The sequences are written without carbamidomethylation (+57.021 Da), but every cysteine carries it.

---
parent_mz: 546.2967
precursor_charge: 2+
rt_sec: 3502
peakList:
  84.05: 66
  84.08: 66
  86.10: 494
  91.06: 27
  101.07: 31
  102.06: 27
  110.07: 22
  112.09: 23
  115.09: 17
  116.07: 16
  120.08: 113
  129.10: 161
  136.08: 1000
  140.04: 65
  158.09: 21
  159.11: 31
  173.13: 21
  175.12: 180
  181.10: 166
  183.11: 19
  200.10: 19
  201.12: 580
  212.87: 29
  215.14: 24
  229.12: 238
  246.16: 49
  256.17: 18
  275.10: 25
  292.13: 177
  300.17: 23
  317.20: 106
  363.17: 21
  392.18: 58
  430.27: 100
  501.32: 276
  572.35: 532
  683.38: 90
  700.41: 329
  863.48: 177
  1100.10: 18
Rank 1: DLYQAALAAR
Conf.: almost certain, 99%
PTMs: none | Chemical formula: C48H78N14O15 | Calculated mass: 1090.5771 Da | Cleavages seen: 8 of 9 | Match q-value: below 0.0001 | Neutral mass: 1090.579 Da
Labelled peaks: 136.08 [Imm-Y], 201.12 [a2], 572.35 [y6], 86.10 [Imm-L/I], 700.41 [y7], 501.32 [y5], 229.12 [b2], 175.12 [y1], 863.48 [y8], 292.13 [internal YQ], 317.20 [y3], 430.27 [y4], 683.38 [y7-NH3], 84.05 [Imm-Q-NH3], 392.18 [b3], 246.16 [y2], 101.07 [Imm-Q], 300.17 [y3-NH3], 112.09 [Imm-R-NH3], 158.09 [y1-NH3], 363.17 [internal YQA], 200.10 [internal QA], 256.17 [internal AAL]

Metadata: Source species: Microbacterium sp. The digesting enzyme was trypsin. The instrument was Q Exactive HF.